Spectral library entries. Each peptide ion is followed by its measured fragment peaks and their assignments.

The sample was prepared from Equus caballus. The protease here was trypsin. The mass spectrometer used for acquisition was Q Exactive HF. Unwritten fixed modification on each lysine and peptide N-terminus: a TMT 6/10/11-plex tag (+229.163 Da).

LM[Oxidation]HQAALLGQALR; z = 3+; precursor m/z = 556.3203
- (110.072 73%) Imm-H
- (112.087 14%) Imm-R-NH3
- (115.087 10%)
- (120.081 18%)
- (158.092 22%) y1-NH3
- (175.119 77%) y1
- (186.087 10%) int. GQ
- (200.103 11%) int. QA
- (213.546 17%)
- (230.170 77%) intact tag
- (255.145 31%)
- (257.124 14%) int. GQA
- (268.181 29%)
- (271.176 11%) y2-NH3
- (272.171 12%)
- (282.179 12%)
- (290.692 49%)
- (299.171 15%) int. LGQ
- (300.180 49%)
- (301.243 20%)
- (314.177 15%) b3++
- (315.259 14%) a1
- (322.691 75%)
- (329.238 16%)
- (332.210 10%)
- (343.254 33%) b1
- (346.208 61%)
- (359.216 21%)
- (359.239 9%) y3
- (364.209 24%)
- (370.208 9%) int. LGQA
- (373.212 11%)
- (378.207 100%) b4++
- (381.726 40%)
- (408.733 11%)
- (413.725 68%) b5++
- (417.245 20%)
- (426.291 44%) b2-CH4SO
- (449.244 34%) b6++
- (457.298 12%)
- (476.306 16%)
- (490.289 43%) b2
- (524.328 20%)
- (535.355 22%)
- (544.320 90%) y5
- (563.350 34%) b3-CH4SO
- (599.354 19%) a3
- (624.378 14%)
- (625.382 15%)
- (627.348 58%) b3
- (657.404 79%) y6
- (752.435 13%)
- (753.438 17%)
- (770.488 49%) y7
- (782.401 12%)
- (783.405 24%)
- (840.471 13%)
- (841.525 62%) y8
- (882.472 11%)
- (912.562 62%) y9
- (953.509 37%)
- (954.508 59%)
- (956.518 37%)
- (1040.619 11%) y10
Certainty: firm, 99%

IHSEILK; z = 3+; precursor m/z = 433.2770
- (110.072 44%) Imm-H
- (120.081 25%)
- (173.149 3%)
- (176.160 6%)
- (188.160 3%)
- (189.087 7%) int. SE-CO
- (197.128 3%)
- (199.071 5%) int. SE-H2O
- (199.180 3%)
- (208.953 6%)
- (210.950 9%)
- (212.816 10%)
- (215.139 3%)
- (217.082 12%) int. SE
- (226.662 40%)
- (230.170 61%) intact tag
- (240.660 57%) b2++
- (248.180 7%)
- (249.665 3%)
- (261.173 6%)
- (270.178 17%)
- (275.170 39%) b3-H2O++
- (284.176 35%) b3++
- (315.259 21%) a1
- (325.694 24%)
- (331.254 3%)
- (334.700 17%)
- (339.692 31%) b4-H2O++
- (343.254 58%) b1
- (348.697 27%) b4++
- (361.264 3%)
- (363.022 5%)
- (374.259 3%)
- (375.273 3%)
- (376.275 98%) y1
- (382.235 3%)
- (402.291 3%)
- (452.318 8%) a2
- (480.313 40%) b2
- (482.256 3%)
- (487.306 4%)
- (488.357 4%)
- (489.326 4%)
- (489.359 100%) y2
- (499.307 4%)
- (505.318 7%)
- (517.318 11%)
- (539.351 3%) a3
- (549.334 9%) b3-H2O
- (567.344 13%) b3
- (602.443 30%) y3
- (616.349 3%)
- (634.361 3%)
- (636.391 3%)
- (664.388 2%)
- (668.392 9%) a4
- (678.377 6%) b4-H2O
- (696.387 26%) b4
- (707.390 4%)
- (711.401 3%)
- (713.475 2%) y4-H2O
- (731.485 6%) y4
- (809.470 3%) b5
- (818.518 4%) y5
Certainty: firm, 99%

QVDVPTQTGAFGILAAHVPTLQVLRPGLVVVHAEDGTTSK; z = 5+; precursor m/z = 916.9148
- (110.072 62%) Imm-H
- (120.081 15%) Imm-F
- (181.102 11%)
- (199.118 6%)
- (209.121 45%)
- (230.152 17%)
- (237.133 22%) int. HV
- (280.142 26%) int. AAH
- (308.170 16%) int. AHV
- (309.159 10%)
- (327.170 11%)
- (358.219 9%)
- (376.276 10%) y1
- (379.209 12%) int. AAHV
- (393.223 11%) int. LAAH
- (410.204 5%)
- (457.295 6%) b2
- (463.307 14%) y2
- (490.274 7%)
- (492.293 12%)
- (540.798 9%)
- (549.803 10%)
- (556.278 7%)
- (564.356 17%) y3
- (569.309 29%)
- (572.324 41%) b3
- (578.314 7%)
- (587.807 15%)
- (604.827 5%)
- (605.347 5%)
- (613.832 13%)
- (662.398 8%)
- (665.403 8%) y4
- (671.392 100%) b4
- (687.382 7%)
- (715.877 7%)
- (722.424 33%) y5
- (760.364 8%)
- (837.451 20%) y6
- (849.488 15%) y22+++
- (869.492 14%) b6
- (882.873 7%)
- (913.580 6%)
- (928.531 7%)
- (966.488 21%) y7
- (968.537 6%)
- (997.552 13%) b7
- (1018.071 7%) b18++
- (1037.531 25%) y8
- (1070.285 8%) b29+++
- (1098.597 5%) b8
- (1103.641 6%)
- (1136.665 10%)
- (1174.607 9%)
- (1175.630 5%)
- (1226.656 12%) b10
- (1264.724 5%) y22-H2O++
- (1273.728 59%) y22++
- (1323.263 9%) y23++
- (1372.856 12%)
- (1373.821 12%)
- (1374.799 5%)
- (1430.748 7%) b12
- (1825.033 5%)
Certainty: firm, 99%

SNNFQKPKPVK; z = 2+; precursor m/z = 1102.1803
- (156.123 6%)
- (158.136 15%)
- (159.133 7%)
- (173.150 4%)
- (176.160 10%)
- (188.160 7%)
- (230.170 100%) intact tag
- (289.207 3%) a1
- (313.243 7%)
- (317.202 7%) b1
- (376.275 33%) y1
- (386.260 10%)
- (431.245 6%) b2
- (455.317 8%) int. KP
- (513.857 4%) y5++
- (517.293 4%) a3
- (545.288 12%) b3
- (572.396 50%) y3
- (589.339 3%) b6++
- (651.438 5%) int. PKPV
- (664.361 9%) a4
- (692.356 10%) b4
- (692.485 6%) y6++
- (709.382 2%)
- (756.515 4%) y7++
- (792.419 5%) a5
- (802.497 7%)
- (816.494 19%) b8++
- (820.414 18%) b5
- (830.049 5%) y8++
- (837.441 5%)
- (868.580 3%)
- (869.579 8%)
- (887.071 4%) y9++
- (900.557 8%)
- (914.555 9%) b10++
- (923.558 4%)
- (929.654 5%) y4
- (944.092 5%) y10++
- (1014.614 3%)
- (1015.115 5%)
- (1020.544 4%)
- (1023.126 3%)
- (1023.626 11%)
- (1026.707 60%) y5
- (1093.184 7%) precursor-H2O++
- (1093.679 27%) precursor-NH3++
- (1149.677 16%) a6
- (1160.649 3%) b6-NH3
- (1177.672 38%) b6
- (1226.838 4%)
- (1291.751 4%)
- (1383.965 8%) y6
- (1474.856 6%)
- (1512.026 3%) y7
- (1603.988 5%) a8
- (1631.983 10%) b8
- (1670.975 3%)
- (1828.105 3%) b10
- (1974.212 6%)
- (2028.228 4%)
- (2029.226 8%)
- (2045.249 13%)
- (2046.249 43%)
Certainty: firm, 99%

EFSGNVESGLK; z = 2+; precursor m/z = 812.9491
- (110.071 2%)
- (120.081 4%) Imm-F
- (173.149 4%)
- (175.119 4%)
- (175.156 3%)
- (176.159 7%)
- (186.153 4%)
- (188.159 4%)
- (229.167 3%)
- (230.170 100%) intact tag
- (248.181 6%)
- (259.104 2%) int. SGN
- (301.244 2%)
- (315.259 3%)
- (330.270 3%)
- (331.217 22%) a1
- (343.254 2%)
- (359.212 48%) b1
- (375.272 2%)
- (376.275 45%) y1
- (478.285 10%) a2
- (487.232 2%)
- (489.359 8%) y2
- (506.281 18%) b2
- (546.380 16%) y3
- (565.316 4%) a3
- (593.313 14%) b3
- (633.412 31%) y4
- (650.335 9%) b4
- (667.361 4%)
- (736.383 9%) a5
- (744.445 4%) y5-H2O
- (749.365 2%)
- (749.410 3%)
- (762.455 17%) y5
- (764.376 29%) b5
- (797.949 2%)
- (803.945 7%) precursor-H2O++
- (804.441 15%) precursor-NH3++
- (835.451 7%) a6
- (861.522 8%) y6
- (863.445 17%) b6
- (958.540 2%) y7-NH3
- (964.493 3%) a7
- (975.566 4%) y7
- (992.488 22%) b7
- (1032.587 10%) y8
- (1079.521 9%) b8
- (1109.565 2%)
- (1118.533 2%) b9-H2O
- (1119.620 12%) y9
- (1136.542 12%) b9
- (1221.629 3%) a10
- (1249.623 6%) b10
- (1250.627 8%) b10 isotope
- (1266.688 12%) y10
- (1268.628 2%)
- (1395.736 9%)
- (1449.750 7%)
- (1450.754 7%)
- (1452.758 5%)
- (1466.769 16%)
- (1467.768 42%)
- (1470.777 26%)
Certainty: firm, 99%